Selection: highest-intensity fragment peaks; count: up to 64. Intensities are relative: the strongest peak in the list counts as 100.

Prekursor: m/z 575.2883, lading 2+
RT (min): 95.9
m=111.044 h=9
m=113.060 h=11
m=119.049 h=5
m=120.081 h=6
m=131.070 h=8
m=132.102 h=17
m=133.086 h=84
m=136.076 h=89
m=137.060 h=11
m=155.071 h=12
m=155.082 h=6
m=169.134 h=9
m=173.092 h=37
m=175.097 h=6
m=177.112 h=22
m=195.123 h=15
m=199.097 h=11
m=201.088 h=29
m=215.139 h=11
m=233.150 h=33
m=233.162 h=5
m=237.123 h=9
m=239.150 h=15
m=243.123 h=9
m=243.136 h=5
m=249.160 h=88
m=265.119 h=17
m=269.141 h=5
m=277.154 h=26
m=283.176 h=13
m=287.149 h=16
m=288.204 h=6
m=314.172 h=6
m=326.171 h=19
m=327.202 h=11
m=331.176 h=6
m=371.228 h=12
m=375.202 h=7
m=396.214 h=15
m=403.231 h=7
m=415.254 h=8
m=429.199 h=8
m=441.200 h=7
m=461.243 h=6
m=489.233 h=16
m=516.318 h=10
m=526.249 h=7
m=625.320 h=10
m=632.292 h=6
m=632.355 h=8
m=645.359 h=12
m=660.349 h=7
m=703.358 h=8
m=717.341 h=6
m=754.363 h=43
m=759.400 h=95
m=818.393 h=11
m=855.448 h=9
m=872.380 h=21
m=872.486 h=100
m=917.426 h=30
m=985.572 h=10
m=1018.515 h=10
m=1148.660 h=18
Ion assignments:
  132.102 y1+
  233.150 y2+
  396.214 y3+
  201.088 b2+
  314.172 b3+
  429.199 b4+
  526.249 b5+
  625.320 b6+
  754.363 b7+
  917.426 b8+
  215.139 y2-H2O+
  818.393 y7-H2O+
  173.092 a2+
  326.171 internal-LDP
  441.200 internal-DPVE
  489.233 internal-PVEY
  136.076 Imm-Y
Candidate peptides:
1. AELDPVEYTL (0.99)
Mods: none | Formula: C52H80N10O19 | Precursor error: +1.7 ppm | Intensity explained: 33% | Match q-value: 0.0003 | From protein: Ribonuclease P protein subunit p20 (POP7, O75817) | Position in protein: 13-22 | Organism: Homo sapiens | Measured neutral mass: 1148.562 Da

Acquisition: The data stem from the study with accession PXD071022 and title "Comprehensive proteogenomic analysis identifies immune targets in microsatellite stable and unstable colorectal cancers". Sampled organism(s): Homo sapiens. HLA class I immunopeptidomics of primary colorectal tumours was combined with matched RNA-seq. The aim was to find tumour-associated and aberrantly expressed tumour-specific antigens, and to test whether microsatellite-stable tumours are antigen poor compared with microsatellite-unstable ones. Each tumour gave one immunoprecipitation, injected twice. Recorded for this sample: material: primary tumor tissue (colon); clinical group: colorectal adenocarcinoma; extract: HLA class I peptides (W6/32 immunoprecipitation). Enzyme field: none; sample not digested. Mass spectrometer used: Orbitrap Ascend.